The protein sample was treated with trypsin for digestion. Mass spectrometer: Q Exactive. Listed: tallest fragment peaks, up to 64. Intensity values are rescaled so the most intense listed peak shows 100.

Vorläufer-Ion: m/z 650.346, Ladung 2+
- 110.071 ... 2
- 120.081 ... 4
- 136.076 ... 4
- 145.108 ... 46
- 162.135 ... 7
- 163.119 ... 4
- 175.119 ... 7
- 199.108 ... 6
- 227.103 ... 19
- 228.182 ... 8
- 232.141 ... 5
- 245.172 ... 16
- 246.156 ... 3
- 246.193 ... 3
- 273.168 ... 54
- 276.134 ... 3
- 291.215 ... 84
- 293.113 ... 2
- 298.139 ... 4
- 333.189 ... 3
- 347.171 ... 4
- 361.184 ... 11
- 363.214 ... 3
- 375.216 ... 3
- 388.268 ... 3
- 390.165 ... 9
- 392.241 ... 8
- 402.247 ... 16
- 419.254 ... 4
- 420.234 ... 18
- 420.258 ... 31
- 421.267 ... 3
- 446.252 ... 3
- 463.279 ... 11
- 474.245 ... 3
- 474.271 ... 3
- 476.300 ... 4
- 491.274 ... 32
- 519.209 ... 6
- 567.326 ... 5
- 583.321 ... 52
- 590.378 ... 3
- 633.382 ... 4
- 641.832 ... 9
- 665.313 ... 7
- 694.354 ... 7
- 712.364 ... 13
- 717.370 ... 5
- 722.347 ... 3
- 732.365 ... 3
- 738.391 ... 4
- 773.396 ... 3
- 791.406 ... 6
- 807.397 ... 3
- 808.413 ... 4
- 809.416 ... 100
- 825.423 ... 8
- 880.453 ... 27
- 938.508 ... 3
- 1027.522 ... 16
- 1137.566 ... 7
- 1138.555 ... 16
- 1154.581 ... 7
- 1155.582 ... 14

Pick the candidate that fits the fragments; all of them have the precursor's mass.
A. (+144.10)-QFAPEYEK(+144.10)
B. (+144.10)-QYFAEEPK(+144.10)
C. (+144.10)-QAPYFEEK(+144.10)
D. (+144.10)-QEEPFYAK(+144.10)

It is A, (+144.10)-QFAPEYEK(+144.10).

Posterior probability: 0.99
Marked peaks:
| m/z | ion |
|---|---|
| 809.416 | y5 |
| 291.215 | y1 |
| 273.168 | b1 |
| 583.321 | y3 |
| 145.108 | tag ion |
| 491.274 | b3 |
| 420.258 | y2 |
| 880.453 | y6 |
| 227.103 | internal-PE |
| 420.234 | b2 |
| 402.247 | y2-18 |
| 245.172 | a1 |
| 1027.522 | y7 |
| 712.364 | y4 |
| 463.279 | a3 |
| 390.165 | internal-PEY |
| 641.832 | p-17^2+ |
| 392.241 | a2 |
| 694.354 | y4-18 |
| 791.406 | y5-18 |
| 519.209 | internal-PEYE |
| 199.108 | internal-PE-28 |
| 717.370 | b5 |
| 298.139 | internal-APE |
| 120.081 | Imm-F |
| 136.076 | Imm-Y |
| 474.245 | b3-17 |
| 293.113 | internal-EY |